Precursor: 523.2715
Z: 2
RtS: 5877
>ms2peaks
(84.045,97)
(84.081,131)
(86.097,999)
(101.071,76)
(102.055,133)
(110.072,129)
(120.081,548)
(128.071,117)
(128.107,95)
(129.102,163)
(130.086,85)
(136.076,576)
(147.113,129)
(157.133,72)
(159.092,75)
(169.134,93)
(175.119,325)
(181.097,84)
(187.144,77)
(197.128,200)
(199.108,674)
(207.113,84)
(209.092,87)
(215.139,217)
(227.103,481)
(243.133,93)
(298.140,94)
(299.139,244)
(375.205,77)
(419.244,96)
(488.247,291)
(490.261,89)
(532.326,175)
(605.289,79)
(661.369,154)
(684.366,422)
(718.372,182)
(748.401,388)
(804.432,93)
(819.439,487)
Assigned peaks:
- y1 +R, 175.12
- y3 +LM, 419.24
- y4 +L, 532.33
- y5 +E, 661.37
- y6 +S, 748.40
- y7 +A, 819.44
- b2 +[+26.0157]-EA, 227.10
- b3 +A, 298.14
- b2-H2O, 209.09
- a1, 128.07
- a2, 199.11
- internal EL-CO, 215.14
- internal EL, 243.13
- imm E-H2O, 84.05
- imm L/I, 86.10
- imm E, 102.06
Potential peptides: {"[+26.0157]-EAASELLMR": "likely, 75%"}
Precursor neutral mass: 1044.528 Da

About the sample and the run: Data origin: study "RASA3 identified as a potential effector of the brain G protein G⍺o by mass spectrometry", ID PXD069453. The sample derives from Mus musculus. The proteins underwent trypsin digestion. The mass spectrometer was Q Exactive Plus.